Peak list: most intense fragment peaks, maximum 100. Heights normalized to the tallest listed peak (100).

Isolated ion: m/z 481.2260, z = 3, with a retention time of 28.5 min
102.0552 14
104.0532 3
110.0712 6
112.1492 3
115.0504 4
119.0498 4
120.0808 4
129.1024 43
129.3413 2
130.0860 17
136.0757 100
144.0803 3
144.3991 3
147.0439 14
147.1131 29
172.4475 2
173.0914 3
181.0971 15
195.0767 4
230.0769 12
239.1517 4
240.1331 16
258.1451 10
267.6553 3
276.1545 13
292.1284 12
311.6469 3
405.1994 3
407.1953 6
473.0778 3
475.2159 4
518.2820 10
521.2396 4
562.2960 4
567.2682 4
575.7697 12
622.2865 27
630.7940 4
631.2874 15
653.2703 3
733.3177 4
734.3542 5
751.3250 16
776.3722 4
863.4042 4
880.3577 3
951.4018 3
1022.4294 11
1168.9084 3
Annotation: {"y1+": 147.1131, "y2+": 276.1545, "y3+": 407.1953, "y4+": 521.2396, "y5+": 622.2865, "y5++": 311.6469, "y6+": 751.3250, "y7+": 880.3577, "y8+": 951.4018, "y9+": 1022.4294, "y10++": 575.7697, "b2+": 292.1284, "b5+": 562.2960, "y1-H2O+": 129.1024, "y1-NH3+": 130.0860, "y2-H2O+": 258.1451, "y6-H2O+": 733.3177, "y10-NH3++": 567.2682, "y11-H2O++": 630.7940, "y11-NH3++": 631.2874, "prec-H2O+++": 475.2159, "imm E": 102.0552, "imm M": 104.0532, "imm Y": 136.0757}
Top candidate: YQKAAEETNMEK (0.99)
Mods: none | Molecular formula: C60H96N16O23S | Monoisotopic mass: 1440.6555 Da | Explained intensity: 72% | Protein's organism: Homo sapiens | Residues whose order the peaks leave open: Y1-Q2

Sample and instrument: The sample was sourced from Homo sapiens. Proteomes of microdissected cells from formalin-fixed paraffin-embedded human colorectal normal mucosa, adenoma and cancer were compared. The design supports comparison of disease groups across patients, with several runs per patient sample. Peptides were produced with trypsin as the protease. Precursor fragmentation: HCD.